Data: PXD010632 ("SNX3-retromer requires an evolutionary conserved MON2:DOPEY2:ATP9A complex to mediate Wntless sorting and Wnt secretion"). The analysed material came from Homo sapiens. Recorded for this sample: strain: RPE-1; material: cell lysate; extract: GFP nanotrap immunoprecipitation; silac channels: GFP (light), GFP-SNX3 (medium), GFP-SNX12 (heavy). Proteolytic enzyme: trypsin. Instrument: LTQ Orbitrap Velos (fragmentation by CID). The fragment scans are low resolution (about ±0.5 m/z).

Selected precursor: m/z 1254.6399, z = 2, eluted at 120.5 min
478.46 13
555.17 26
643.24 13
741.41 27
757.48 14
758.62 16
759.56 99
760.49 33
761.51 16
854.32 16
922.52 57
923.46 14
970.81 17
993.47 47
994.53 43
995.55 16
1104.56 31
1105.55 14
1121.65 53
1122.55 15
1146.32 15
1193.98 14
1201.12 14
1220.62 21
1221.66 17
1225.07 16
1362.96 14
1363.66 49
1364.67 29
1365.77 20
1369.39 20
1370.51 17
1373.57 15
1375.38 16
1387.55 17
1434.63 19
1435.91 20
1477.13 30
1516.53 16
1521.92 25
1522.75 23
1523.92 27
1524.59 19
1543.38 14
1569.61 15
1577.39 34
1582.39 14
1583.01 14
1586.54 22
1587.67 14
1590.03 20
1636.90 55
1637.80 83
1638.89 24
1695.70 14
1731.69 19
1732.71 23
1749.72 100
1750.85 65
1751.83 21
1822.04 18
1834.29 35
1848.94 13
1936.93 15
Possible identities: {"EEENASVIDSAELQAYPALVVEK(+4)": "secure, 99%"}
Modifications: a SILAC label on K23
Formula: C109H170[2H]4N26O41
Precursor mass error: +2.9 ppm
Cleavages seen: 10 of 22
Protein match: DNA-dependent protein kinase catalytic subunit (PRKDC, P78527)
Residues: 3427-3449
Protein's organism: Homo sapiens
Precursor neutral mass: 2507.265 Da
Order not shown by the fragments: E1-S6, V7-I8, E12-L13, P17-L19, V20-K23
Peak identities:
478.46 13 y4
555.17 26 b5-H2O
643.24 13 b6-NH3
741.41 27 b7-H2O or y7-H2O
757.48 14 n/a
758.62 16 n/a
759.56 99 y7
760.49 33 y7 isotope
761.51 16 n/a
854.32 16 b8-H2O
922.52 57 y8
923.46 14 y8 isotope
970.81 17 n/a
993.47 47 y9
994.53 43 n/a
995.55 16 n/a
1104.56 31 y10-NH3
1105.55 14 y10-NH3 isotope
1121.65 53 y10
1122.55 15 y10 isotope
1146.32 15 n/a
1193.98 14 n/a
1201.12 14 n/a
1220.62 21 n/a
1221.66 17 n/a
1225.07 16 n/a
1362.96 14 n/a
1363.66 49 y12
1364.67 29 y12 isotope
1365.77 20 n/a
1369.39 20 n/a
1370.51 17 n/a
1373.57 15 n/a
1375.38 16 n/a
1387.55 17 b13
1434.63 19 y13
1435.91 20 n/a
1477.13 30 n/a
1516.53 16 n/a
1521.92 25 y14
1522.75 23 y14 isotope
1523.92 27 n/a
1524.59 19 n/a
1543.38 14 n/a
1569.61 15 b15-NH3
1577.39 34 n/a
1582.39 14 n/a
1583.01 14 n/a
1586.54 22 b15
1587.67 14 b15 isotope
1590.03 20 n/a
1636.90 55 y15
1637.80 83 n/a
1638.89 24 n/a
1695.70 14 n/a
1731.69 19 b16-H2O
1732.71 23 b16-NH3
1749.72 100 b16 or y16
1750.85 65 n/a
1751.83 21 n/a
1822.04 18 n/a
1834.29 35 n/a
1848.94 13 y17
1936.93 15 n/a